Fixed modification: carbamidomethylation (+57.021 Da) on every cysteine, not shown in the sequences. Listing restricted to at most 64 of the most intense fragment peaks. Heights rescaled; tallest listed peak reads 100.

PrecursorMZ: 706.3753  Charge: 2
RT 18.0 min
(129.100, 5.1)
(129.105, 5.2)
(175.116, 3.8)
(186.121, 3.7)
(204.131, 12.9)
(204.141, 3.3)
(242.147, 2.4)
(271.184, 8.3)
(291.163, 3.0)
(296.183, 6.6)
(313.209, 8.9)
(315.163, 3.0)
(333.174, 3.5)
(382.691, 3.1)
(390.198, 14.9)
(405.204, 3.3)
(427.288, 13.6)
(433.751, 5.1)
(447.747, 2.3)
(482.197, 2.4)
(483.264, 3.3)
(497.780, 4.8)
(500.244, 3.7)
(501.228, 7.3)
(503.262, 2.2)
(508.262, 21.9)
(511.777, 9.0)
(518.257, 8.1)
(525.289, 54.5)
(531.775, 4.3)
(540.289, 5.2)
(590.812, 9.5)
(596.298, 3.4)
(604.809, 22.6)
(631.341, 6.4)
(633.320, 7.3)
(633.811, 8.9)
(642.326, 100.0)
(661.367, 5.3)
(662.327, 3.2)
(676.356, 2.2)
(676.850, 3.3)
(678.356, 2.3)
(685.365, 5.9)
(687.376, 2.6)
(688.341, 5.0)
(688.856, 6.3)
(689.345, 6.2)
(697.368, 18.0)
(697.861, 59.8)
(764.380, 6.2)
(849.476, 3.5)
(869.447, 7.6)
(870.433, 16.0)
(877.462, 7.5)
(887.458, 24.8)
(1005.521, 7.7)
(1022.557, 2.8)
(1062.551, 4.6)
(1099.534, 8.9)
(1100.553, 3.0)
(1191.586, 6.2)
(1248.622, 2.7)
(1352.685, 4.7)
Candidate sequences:
1) RRPDQQLQGEGK [99%]
Mods: none
Theoretical neutral mass: 1410.7328 Da
Precursor error: +2.3 ppm
Organism: Homo sapiens
Precursor neutral mass: 1410.736 Da
Order not shown by the fragments: P3-D4
Fragment matches: 204.13 [y_2], 333.17 [y_3], 390.20 [y_4], 518.26 [y_5], 631.34 [y_6], 887.46 [y_8], 1099.53 [y_10], 313.21 [b_2], 525.29 [b_4], 447.75 [b_7^2], 1022.56 [b_8], 511.78 [b_8^2], 540.29 [b_9^2], 604.81 [b_10^2], 633.32 [b_11^2], 315.16 [y_3-H2O], 500.24 [y_5-H2O], 501.23 [y_5-NH3], 869.45 [y_8-H2O], 870.43 [y_8-NH3], 296.18 [b_2-NH3], 508.26 [b_4-NH3], 764.38 [b_6-NH3], 382.69 [b_6-NH3^2], 877.46 [b_7-NH3], 1005.52 [b_8-NH3], 503.26 [b_8-NH3^2], 1062.55 [b_9-NH3], 531.78 [b_9-NH3^2], 1191.59 [b_10-NH3], 596.30 [b_10-NH3^2], 697.37 [precursor-H2O^2], 697.86 [precursor-NH3^2]

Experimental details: The analysed material came from Homo sapiens. The sample: clinical group: histologically normal; time: adult; material: frontal cortex; extract: basic reversed-phase peptide fractionation; method: basic reversed-phase fractionation, LTQ Orbitrap Elite; fraction: 13. The peptide ions were fragmented by HCD.